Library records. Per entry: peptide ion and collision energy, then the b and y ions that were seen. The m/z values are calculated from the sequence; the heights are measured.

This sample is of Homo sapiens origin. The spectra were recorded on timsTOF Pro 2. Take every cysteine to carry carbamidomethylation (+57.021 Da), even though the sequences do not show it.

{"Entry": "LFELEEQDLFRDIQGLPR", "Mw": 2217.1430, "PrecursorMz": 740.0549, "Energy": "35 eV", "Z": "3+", "peaks": [[261.160, 100.0, "b2"], [272.172, 9.9, "y2"], [385.256, 19.8, "y3"], [390.202, 59.5, "b3"], [442.277, 51.4, "y4"], [477.778, 45.9, "y8++"], [503.286, 29.7, "b4"], [551.312, 27.0, "y9++"], [570.336, 34.2, "y5"], [607.854, 96.4, "y10++"], [632.329, 27.9, "b5"], [665.367, 31.5, "y11++"], [683.420, 29.7, "y6"], [729.397, 20.7, "y12++"], [793.918, 25.2, "y13++"], [858.439, 53.2, "y14++"], [888.944, 31.5, "b14++"], [914.981, 77.5, "y15++"], [979.503, 64.8, "y16++"], [1053.037, 24.3, "y17++"]]}

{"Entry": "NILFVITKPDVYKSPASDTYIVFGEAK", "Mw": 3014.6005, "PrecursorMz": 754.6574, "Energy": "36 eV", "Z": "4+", "peaks": [[228.134, 24.4, "b2"], [325.679, 9.6, "y6++"], [341.218, 54.8, "b3"], [347.193, 22.6, "y3"], [404.214, 33.7, "y4"], [463.753, 8.9, "y8++"], [488.287, 24.4, "b4"], [551.282, 100.0, "y5"], [571.334, 9.6, "b10++"], [587.355, 17.4, "b5"], [650.351, 89.6, "y6"], [699.351, 28.1, "y13++"], [700.439, 8.9, "b6"], [742.867, 4.8, "y14++"], [763.435, 22.6, "y7"], [766.448, 10.4, "b13++"], [801.487, 9.6, "b7"], [858.490, 3.7, "b15++"], [888.446, 19.6, "y16++"], [894.009, 4.1, "b16++"], [926.498, 17.0, "y8"], [929.582, 12.6, "b8"], [995.038, 26.7, "b18++"], [1027.546, 4.8, "y9"], [1044.020, 18.9, "y19++"], [1045.562, 14.1, "b19++"], [1108.068, 8.1, "y20++"], [1142.573, 14.1, "y10"], [1158.592, 18.9, "y21++"], [1215.134, 10.4, "y22++"], [1229.605, 21.5, "y11"], [1240.730, 10.0, "b11"], [1264.668, 11.1, "y23++"], [1300.642, 15.6, "y12"], [1397.695, 19.6, "y13"], [1399.736, 4.1, "b25++"], [1484.727, 3.7, "y14"], [1531.888, 11.1, "b13"], [1612.822, 7.4, "y15"]]}

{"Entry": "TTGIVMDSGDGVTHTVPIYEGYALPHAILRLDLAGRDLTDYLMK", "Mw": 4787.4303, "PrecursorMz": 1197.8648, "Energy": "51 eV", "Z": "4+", "peaks": [[260.124, 32.8, "b3"], [373.208, 91.1, "b4"], [472.277, 38.8, "b5"], [554.301, 19.4, "y4"], [686.314, 41.8, "b14++"], [698.369, 100.0, "y12++"], [834.898, 74.6, "b17++"], [977.424, 32.8, "b10"], [1147.536, 68.7, "b22++"], [1358.236, 35.8, "y24++"], [1395.730, 16.4, "y12"], [1571.737, 14.9, "b16"], [1609.358, 14.9, "y28++"]]}

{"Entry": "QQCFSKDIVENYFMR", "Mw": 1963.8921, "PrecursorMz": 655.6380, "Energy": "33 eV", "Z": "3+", "peaks": [[257.124, 55.9, "b2"], [306.159, 71.6, "y2"], [308.649, 62.7, "y4++"], [417.155, 26.5, "b3"], [430.192, 45.1, "y6++"], [447.692, 69.6, "b7++"], [453.228, 46.1, "y3"], [479.726, 30.4, "y7++"], [564.224, 42.2, "b4"], [616.291, 58.8, "y4"], [651.255, 45.1, "b5"], [657.829, 12.7, "y10++"], [701.345, 44.1, "y11++"], [730.334, 56.9, "y5"], [854.895, 15.7, "y13++"], [859.377, 100.0, "y6"], [894.377, 9.8, "b7"], [958.445, 23.5, "y7"], [1007.461, 39.2, "b8"], [1071.529, 47.1, "y8"], [1186.556, 32.3, "y9"], [1314.651, 9.8, "y10"], [1401.683, 43.1, "y11"]]}

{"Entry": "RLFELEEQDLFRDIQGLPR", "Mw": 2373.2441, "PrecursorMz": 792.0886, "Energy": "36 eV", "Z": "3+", "peaks": [[272.172, 100.0, "y2"], [442.277, 37.6, "y4"], [459.240, 9.2, "b7++"], [546.303, 53.2, "b4"], [570.336, 42.2, "y5"], [607.854, 93.6, "y10++"], [659.388, 41.3, "b5"], [665.367, 36.7, "y11++"], [683.420, 9.2, "y6"], [729.397, 42.2, "y12++"], [793.918, 22.9, "y13++"], [846.423, 21.1, "b13++"], [917.473, 37.6, "b7"], [1045.531, 11.0, "b8"], [1052.047, 47.7, "b17++"], [1053.037, 67.0, "y17++"], [1160.558, 20.2, "b9"], [1273.642, 26.6, "b10"], [1420.711, 21.1, "b11"]]}

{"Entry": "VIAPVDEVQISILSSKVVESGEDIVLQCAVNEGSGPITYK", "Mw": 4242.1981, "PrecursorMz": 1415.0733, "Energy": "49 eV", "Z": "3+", "peaks": [[310.176, 100.0, "y2"], [411.224, 95.8, "y3"], [678.382, 23.4, "y6"], [822.436, 53.2, "y8"], [1119.041, 53.2, "y21++"], [1233.097, 42.6, "y23++"], [1254.676, 44.7, "b24++"], [1304.210, 55.3, "b25++"], [1377.799, 53.2, "b13"], [1395.657, 61.7, "y13"], [1540.315, 27.7, "b29++"], [1646.853, 53.2, "y31++"], [1646.871, 61.7, "b31++"]]}

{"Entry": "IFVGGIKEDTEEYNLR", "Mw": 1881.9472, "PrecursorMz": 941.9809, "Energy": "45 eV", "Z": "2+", "peaks": [[261.160, 100.0, "b2"], [474.271, 26.7, "b5"], [565.309, 64.0, "y4"], [587.355, 30.7, "b6"], [694.352, 14.7, "y5"], [715.450, 33.3, "b7"], [823.394, 34.7, "y6"], [844.493, 50.7, "b8"], [924.442, 16.0, "y7"], [959.520, 13.3, "b9"], [1039.469, 36.0, "y8"], [1168.512, 40.0, "y9"], [1296.607, 32.0, "y10"], [1318.652, 32.0, "b12"], [1409.691, 13.3, "y11"], [1466.712, 58.6, "y12"], [1523.734, 60.0, "y13"], [1595.759, 57.3, "b14"], [1622.802, 14.7, "y14"]]}

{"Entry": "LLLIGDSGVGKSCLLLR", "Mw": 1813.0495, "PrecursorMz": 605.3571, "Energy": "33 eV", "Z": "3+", "peaks": [[227.175, 86.9, "b2"], [288.203, 48.2, "y2"], [340.259, 38.6, "b3"], [401.287, 64.0, "y3"], [445.268, 63.1, "y7++"], [473.779, 72.8, "y8++"], [523.313, 49.1, "y9++"], [551.824, 21.1, "y10++"], [595.340, 22.8, "y11++"], [652.853, 39.5, "y12++"], [674.402, 61.4, "y5"], [681.364, 100.0, "y13++"], [737.906, 40.4, "y14++"], [761.434, 8.8, "y6"], [794.448, 32.4, "y15++"], [820.476, 24.6, "b16++"], [889.529, 18.4, "y7"], [946.550, 49.1, "y8"], [1045.619, 9.6, "y9"], [1102.640, 21.9, "y10"], [1361.721, 25.4, "y13"]]}

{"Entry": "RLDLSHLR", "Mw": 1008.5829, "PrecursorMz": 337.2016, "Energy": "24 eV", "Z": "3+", "peaks": [[270.192, 59.3, "b2"], [288.203, 100.0, "y2"], [313.193, 23.1, "y5++"], [385.219, 40.6, "b3"], [425.262, 11.0, "y3"], [498.303, 13.2, "b4"], [512.294, 12.1, "y4"], [585.336, 12.1, "b5"], [625.378, 24.2, "y5"]]}

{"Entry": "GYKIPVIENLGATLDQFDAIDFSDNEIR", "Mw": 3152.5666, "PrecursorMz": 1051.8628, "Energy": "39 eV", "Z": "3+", "peaks": [[288.203, 27.1, "y2"], [462.271, 75.3, "b4"], [498.225, 43.2, "y8++"], [531.289, 100.0, "y4"], [559.324, 55.6, "b5"], [564.327, 28.4, "b10++"], [628.356, 92.6, "b12++"], [646.315, 30.9, "y5"], [647.799, 29.6, "y11++"], [658.392, 56.8, "b6"], [678.880, 66.7, "b13++"], [721.333, 27.1, "y12++"], [733.348, 40.7, "y6"], [735.422, 55.6, "b14++"], [771.476, 12.3, "b7"], [785.363, 46.9, "y13++"], [792.935, 37.0, "b15++"], [842.876, 64.2, "y14++"], [856.965, 88.9, "b16++"], [880.416, 29.6, "y7"], [899.418, 13.6, "y15++"], [900.519, 56.8, "b8"], [930.499, 45.7, "b17++"], [949.942, 64.2, "y16++"], [985.461, 44.4, "y17++"], [988.012, 12.3, "b18++"], [995.443, 75.3, "y8"], [1013.971, 60.5, "y18++"], [1014.562, 29.6, "b9"], [1023.531, 37.0, "b19++"], [1070.513, 45.7, "y19++"], [1080.073, 60.5, "b20++"], [1108.527, 45.7, "y9"], [1127.646, 13.6, "b10"], [1137.586, 44.4, "b21++"], [1179.564, 65.4, "y10"], [1184.667, 13.6, "b11"], [1192.056, 25.9, "y21++"], [1211.120, 53.1, "b22++"], [1254.636, 28.4, "b23++"], [1294.591, 27.1, "y11"], [1312.150, 56.8, "b24++"], [1346.659, 32.1, "y24++"], [1356.752, 12.3, "b13"], [1403.201, 12.3, "y25++"], [1433.693, 13.6, "b26++"], [1441.659, 49.4, "y12"], [1469.836, 60.5, "b14"], [1490.235, 43.2, "b27++"], [1569.718, 39.5, "y13"], [1684.745, 25.9, "y14"]]}

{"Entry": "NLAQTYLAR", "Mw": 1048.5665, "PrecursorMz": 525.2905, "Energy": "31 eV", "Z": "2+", "peaks": [[228.134, 12.4, "b2"], [299.171, 33.0, "b3"], [522.303, 31.3, "y4"], [623.351, 44.9, "y5"], [751.410, 49.2, "y6"], [822.447, 100.0, "y7"], [935.531, 5.4, "y8"]]}

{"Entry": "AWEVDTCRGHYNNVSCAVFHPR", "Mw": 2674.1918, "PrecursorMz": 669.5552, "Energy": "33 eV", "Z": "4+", "peaks": [[258.124, 24.0, "b2"], [272.172, 41.6, "y2"], [278.653, 40.0, "y4++"], [387.166, 45.6, "b3"], [409.231, 35.2, "y3"], [443.721, 23.2, "y7++"], [487.237, 8.0, "y8++"], [509.724, 30.4, "b8++"], [556.299, 100.0, "y4"], [593.793, 32.0, "y10++"], [601.262, 8.0, "b5"], [606.764, 38.4, "b10++"], [655.367, 56.0, "y5"], [726.405, 8.0, "y6"], [732.346, 33.6, "y12++"], [745.318, 8.8, "b12++"], [802.339, 48.0, "b13++"], [886.435, 70.4, "y7"], [895.389, 69.6, "b15++"], [973.467, 31.2, "y8"], [975.404, 33.6, "b16++"], [987.452, 72.0, "y16++"], [1010.923, 20.0, "b17++"], [1037.976, 26.4, "y17++"], [1060.457, 48.8, "b18++"], [1072.536, 31.2, "y9"], [1095.489, 32.0, "y18++"], [1145.024, 10.4, "y19++"], [1186.579, 36.0, "y10"], [1300.621, 8.0, "y11"]]}

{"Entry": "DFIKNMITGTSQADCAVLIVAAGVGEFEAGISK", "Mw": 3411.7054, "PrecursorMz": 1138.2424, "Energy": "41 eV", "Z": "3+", "peaks": [[604.803, 100.0, "b11++"], [724.393, 46.8, "y15++"], [937.463, 48.9, "y9"], [1036.531, 100.0, "y10"], [1040.016, 63.8, "b19++"], [1089.550, 78.7, "b20++"], [1093.552, 95.8, "y11"], [1125.069, 89.4, "b21++"], [1160.587, 21.3, "b22++"], [1267.143, 21.3, "b25++"], [1332.681, 83.0, "y27++"], [1334.695, 46.8, "y14"]]}